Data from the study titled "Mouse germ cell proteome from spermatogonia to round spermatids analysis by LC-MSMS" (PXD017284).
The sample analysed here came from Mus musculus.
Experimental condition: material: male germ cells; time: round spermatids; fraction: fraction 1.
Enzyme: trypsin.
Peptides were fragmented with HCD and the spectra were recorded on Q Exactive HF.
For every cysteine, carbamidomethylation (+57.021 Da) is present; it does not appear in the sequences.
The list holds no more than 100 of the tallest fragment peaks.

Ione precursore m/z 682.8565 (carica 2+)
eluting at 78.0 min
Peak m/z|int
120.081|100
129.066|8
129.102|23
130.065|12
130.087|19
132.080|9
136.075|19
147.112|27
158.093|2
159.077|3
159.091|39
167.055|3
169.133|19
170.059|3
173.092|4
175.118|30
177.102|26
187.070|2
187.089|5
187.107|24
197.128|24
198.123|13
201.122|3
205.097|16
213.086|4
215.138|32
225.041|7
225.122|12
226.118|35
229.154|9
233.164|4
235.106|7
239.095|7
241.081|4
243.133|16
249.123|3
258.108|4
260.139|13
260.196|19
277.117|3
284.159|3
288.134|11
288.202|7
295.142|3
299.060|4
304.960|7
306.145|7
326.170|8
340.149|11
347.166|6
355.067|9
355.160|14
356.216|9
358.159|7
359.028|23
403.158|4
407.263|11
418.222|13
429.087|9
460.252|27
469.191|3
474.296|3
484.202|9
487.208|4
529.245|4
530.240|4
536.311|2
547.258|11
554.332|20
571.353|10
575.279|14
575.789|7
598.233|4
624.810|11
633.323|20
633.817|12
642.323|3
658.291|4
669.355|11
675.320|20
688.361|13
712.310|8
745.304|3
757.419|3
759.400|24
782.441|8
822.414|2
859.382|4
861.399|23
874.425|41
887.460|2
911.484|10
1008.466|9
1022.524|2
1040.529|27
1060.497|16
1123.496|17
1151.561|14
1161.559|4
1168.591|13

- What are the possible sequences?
  VPQEELDFFLK
Confidence in the match: secure

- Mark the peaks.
  147.112 [y1]; 260.196 [y2]; 407.263 [y3]; 554.332 [y4]; 669.355 [y5]; 782.441 [y6]; 911.484 [y7]; 1040.529 [y8]; 1168.591 [y9]; 633.323 [y10^2]; 197.128 [b2]; 129.102 [y1-18]; 130.087 [y1-17]; 1022.524 [y8-18]; 1151.561 [y9-17]; 575.789 [y9-18^2]; 624.810 [y10-17^2]; 169.133 [a2]; 340.149 [ELD-18 internal]; 355.160 [PQE internal]; 358.159 [ELD internal]; 484.202 [PQEE internal]; 712.310 [PQEELD internal]; 120.081 [immonium F]

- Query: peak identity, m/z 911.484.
  m/z 911.484 is identified as y7, representing the last 7 residues (ELDFFLK), charge 1+.

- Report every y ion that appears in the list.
  y1, y2, y3, y4, y5, y6, y7, y8, y9 and y10.